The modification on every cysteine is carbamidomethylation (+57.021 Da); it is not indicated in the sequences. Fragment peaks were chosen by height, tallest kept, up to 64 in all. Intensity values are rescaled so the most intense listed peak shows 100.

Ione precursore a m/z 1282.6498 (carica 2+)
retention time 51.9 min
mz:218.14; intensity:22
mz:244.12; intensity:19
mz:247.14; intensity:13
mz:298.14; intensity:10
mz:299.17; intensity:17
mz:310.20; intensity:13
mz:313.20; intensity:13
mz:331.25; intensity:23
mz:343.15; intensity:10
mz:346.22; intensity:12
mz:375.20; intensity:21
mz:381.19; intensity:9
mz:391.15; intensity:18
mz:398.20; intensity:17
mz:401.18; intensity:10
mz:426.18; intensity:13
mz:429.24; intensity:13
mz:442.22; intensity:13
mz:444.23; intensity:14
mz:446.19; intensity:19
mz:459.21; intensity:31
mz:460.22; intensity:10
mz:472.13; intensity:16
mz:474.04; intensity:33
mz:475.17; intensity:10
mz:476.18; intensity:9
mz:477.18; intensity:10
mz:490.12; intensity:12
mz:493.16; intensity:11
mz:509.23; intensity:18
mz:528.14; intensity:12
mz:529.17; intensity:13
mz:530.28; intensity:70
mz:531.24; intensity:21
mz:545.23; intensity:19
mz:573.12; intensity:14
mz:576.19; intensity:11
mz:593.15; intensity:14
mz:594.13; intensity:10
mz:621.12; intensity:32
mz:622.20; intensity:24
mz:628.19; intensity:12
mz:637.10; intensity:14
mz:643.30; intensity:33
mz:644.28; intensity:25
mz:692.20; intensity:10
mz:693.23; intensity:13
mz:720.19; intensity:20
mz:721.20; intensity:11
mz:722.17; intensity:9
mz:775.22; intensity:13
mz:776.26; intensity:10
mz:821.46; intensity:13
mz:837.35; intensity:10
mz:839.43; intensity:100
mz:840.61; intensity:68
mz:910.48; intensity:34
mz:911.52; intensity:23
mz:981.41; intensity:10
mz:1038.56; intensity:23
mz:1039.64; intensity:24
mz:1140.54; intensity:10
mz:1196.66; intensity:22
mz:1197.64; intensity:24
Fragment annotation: 839.43: y8, 530.28: y5, 840.61: y8 13C, 910.48: y9, 643.30: y6, 474.04: b5, 621.12: b6, 459.21: y4, 1038.56: y11, 911.52: y9 13C, 331.25: y3, 1196.66: y13, 218.14: y2, 375.20: b4, 531.24: y5 13C, 720.19: b7, 446.19: a5, 244.12: b3, 593.15: a6, 442.22: y4-NH3, 821.46: y8-H2O or b8, 313.20: y3-H2O, 721.20: b7 13C, 692.20: a7, 475.17: b5 13C, 460.22: y4 13C, 981.41: y10
Peptide: GADMVFVTAGM[Oxidation]GGGTGTGAAPVIAQIAK
Confidence in the match: 0.65
Could also be: GADM[Oxidation]VFVTAGMGGGTGTGAAPVIAQIAK (0.35)
Source protein: Cell division protein FtsZ (ftsZ, P17865)

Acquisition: The sample was sourced from Bacillus subtilis subsp. subtilis NCIB 3610 = ATCC 6051 = DSM 10. Experimental condition: strain: NCIB 3610; material: pellicle biofilm cells; time: 28 h. Protein cleavage by trypsin. How were the ions fragmented? By HCD. Fragment tolerance: 0.5 m/z.